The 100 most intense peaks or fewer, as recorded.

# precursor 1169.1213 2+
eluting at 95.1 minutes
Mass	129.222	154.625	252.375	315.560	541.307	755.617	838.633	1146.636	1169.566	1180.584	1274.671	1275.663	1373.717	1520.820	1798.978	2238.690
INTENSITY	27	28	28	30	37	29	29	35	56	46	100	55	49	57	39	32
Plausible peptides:
- EAVGAILYFVGALTELSEAQQK 0.60
Observed mass: 2336.228 Da
Interpreted peaks:
541.307 b6
1274.671 y12
1373.717 y13
1520.820 y14

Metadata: The sample material stems from Homo sapiens. 4-mm lesional hand skin biopsies (or serum); trypsin digestion; label-free shotgun LC-MS/MS on an Orbitrap Exploris 480. The sample: material: skin. The proteins had been digested by trypsin. Acquisition details: instrument Orbitrap Exploris 480, fragmentation HCD.